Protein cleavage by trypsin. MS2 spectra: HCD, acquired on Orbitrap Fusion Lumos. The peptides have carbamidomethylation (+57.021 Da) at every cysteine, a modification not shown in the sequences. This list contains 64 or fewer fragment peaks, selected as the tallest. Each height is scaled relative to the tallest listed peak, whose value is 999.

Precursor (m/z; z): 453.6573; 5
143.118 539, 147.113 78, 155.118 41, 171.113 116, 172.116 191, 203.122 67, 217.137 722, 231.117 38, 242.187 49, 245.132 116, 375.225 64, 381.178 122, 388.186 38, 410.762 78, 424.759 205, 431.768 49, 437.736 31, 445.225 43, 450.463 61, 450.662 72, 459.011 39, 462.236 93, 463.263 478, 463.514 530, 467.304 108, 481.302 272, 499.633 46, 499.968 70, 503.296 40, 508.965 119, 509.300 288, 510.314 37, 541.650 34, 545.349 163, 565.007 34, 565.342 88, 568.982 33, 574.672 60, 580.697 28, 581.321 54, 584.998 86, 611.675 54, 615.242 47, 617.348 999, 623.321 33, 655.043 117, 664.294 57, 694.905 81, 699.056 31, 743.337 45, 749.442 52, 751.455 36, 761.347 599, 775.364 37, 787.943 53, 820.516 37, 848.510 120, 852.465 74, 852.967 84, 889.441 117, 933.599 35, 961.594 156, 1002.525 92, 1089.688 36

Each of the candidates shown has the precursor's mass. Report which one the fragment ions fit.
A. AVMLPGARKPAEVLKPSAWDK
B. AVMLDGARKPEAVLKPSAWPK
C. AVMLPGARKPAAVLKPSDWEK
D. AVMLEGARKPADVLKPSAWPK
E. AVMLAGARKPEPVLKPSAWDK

Answer: C, AVMLPGARKPAAVLKPSDWEK.

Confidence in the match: 0.99
Explained peaks: 617.348 -> y(17)^3+, 761.347 -> y(6), 143.118 -> a(2), 381.178 -> y(6)^2+, 889.441 -> y(7), 655.043 -> y(18)^3+, 171.113 -> b(2), 462.236 -> y(3), 1002.525 -> y(8), 584.998 -> y(16)^3+, 147.113 -> y(1), 664.294 -> y(5), 615.242 -> internal PSDWE, 743.337 -> y(6)-H2O, 445.225 -> y(7)^2+, 510.314 -> internal PGARK